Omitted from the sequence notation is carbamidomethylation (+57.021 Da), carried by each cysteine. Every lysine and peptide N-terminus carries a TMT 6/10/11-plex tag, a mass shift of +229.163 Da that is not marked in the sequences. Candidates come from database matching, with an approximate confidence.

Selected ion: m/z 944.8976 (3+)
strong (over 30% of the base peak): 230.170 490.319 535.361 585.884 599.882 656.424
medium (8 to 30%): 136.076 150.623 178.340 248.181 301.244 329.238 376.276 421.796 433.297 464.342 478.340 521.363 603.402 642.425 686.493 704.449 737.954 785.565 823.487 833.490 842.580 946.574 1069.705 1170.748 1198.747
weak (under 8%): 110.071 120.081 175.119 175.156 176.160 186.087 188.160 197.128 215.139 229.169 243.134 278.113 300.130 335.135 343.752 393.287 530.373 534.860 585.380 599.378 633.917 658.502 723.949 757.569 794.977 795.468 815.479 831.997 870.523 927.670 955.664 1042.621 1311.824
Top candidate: VKVGLNELYNGQILETIGGK
Est. probability: 99%
Mods: only the fixed ones
Molecular formula: C120[13C]12H221N28[15N]3O36
Theoretical neutral mass: 2831.6729 Da
Error: -0.7 ppm
Share of listed intensity explained: 76%
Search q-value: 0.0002
Protein: Periostin (POSTN, Q15063)
Protein's organism: Homo sapiens
Stretches of unproven order: Q12-I13
Fragment matches:
599.882 → b7(2+)
230.170 → whole tag
490.319 → y3
535.361 → b6(2+)
656.424 → b8(2+)
704.449 → y5
686.493 → b2
376.276 → y1
1198.747 → b7
433.297 → y2
603.402 → y4
136.076 → imm(Y)
946.574 → y7
833.490 → y6
1069.705 → b6
421.796 → b4(2+)
842.580 → b4
737.954 → b9(2+)
823.487 → b11(2+)
478.340 → b5(2+)
329.238 → b1
785.565 → b3
301.244 → a1
794.977 → b10(2+)
300.130 → int NGQ
927.670 → a5
815.479 → y6-18
955.664 → b5
343.752 → b2(2+)
393.287 → b3(2+)
757.569 → a3
243.134 → int EL
186.087 → int GQ
278.113 → int YN
215.139 → int TI
335.135 → int YNG
658.502 → a2
197.128 → int TI-18

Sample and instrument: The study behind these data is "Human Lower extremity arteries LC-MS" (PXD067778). Organism of origin: Homo sapiens. Conditions of this sample: material: lower extremity artery. Proteolytic enzyme: trypsin. Recorded with HCD fragmentation (instrument: TripleTOF 5600).